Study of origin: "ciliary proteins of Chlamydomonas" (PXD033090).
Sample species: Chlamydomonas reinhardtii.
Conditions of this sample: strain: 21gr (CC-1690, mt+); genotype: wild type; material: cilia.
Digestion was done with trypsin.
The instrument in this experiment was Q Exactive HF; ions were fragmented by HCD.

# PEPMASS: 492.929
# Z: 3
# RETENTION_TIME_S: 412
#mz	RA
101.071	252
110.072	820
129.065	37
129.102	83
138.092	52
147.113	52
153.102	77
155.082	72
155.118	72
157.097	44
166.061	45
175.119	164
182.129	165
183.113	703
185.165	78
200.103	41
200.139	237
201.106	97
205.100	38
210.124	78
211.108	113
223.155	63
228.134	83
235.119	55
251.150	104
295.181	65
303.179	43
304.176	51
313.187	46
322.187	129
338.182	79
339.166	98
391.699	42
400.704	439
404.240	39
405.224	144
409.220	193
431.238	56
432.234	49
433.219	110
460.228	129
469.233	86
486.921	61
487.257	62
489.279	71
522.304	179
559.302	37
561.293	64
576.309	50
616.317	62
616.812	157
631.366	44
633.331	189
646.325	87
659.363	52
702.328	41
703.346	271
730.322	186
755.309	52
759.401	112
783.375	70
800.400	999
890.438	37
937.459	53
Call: QVQALHPGSQQQR
Certainty: 0.99
Modifications: none; Chemical formula: C61H101N23O20; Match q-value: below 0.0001; Protein match: Uncharacterized protein (CHLRE_17g718750v5, A0A2K3CQ70); Organism: Chlamydomonas reinhardtii; Order taken from the database: Q1-V2, A4-L5
Annotation: 800.40: y7 | 110.07: H immonium | 400.70: y7++ | 703.35: y6 | 101.07: a1 | 200.14: a2 | 409.22: b4-H2O | 522.30: b5-H2O | 175.12: y1 | 616.81: y11-NH3++ | 405.22: LHPG internal | 322.19: ALH internal | 460.23: y8-H2O++ | 211.11: b2-NH3 | 251.15: LH internal | 339.17: b3-NH3 | 646.33: y5 | 469.23: y8++ | 228.13: b2 | 338.18: b3-H2O | 210.12: b2-H2O | 155.08: PG internal | 783.38: y7-NH3 | 561.29: y10++ | 223.16: LH-CO internal | 616.32: y11-H2O++ | 487.26: p-NH3+++ | 486.92: p-H2O+++ | 431.24: y3 | 235.12: HP internal | 937.46: y8 | 659.36: b6-H2O | 313.19: QAL internal | 303.18: y2 | 391.70: y7-H2O++ | 200.10: QA internal | 559.30: y4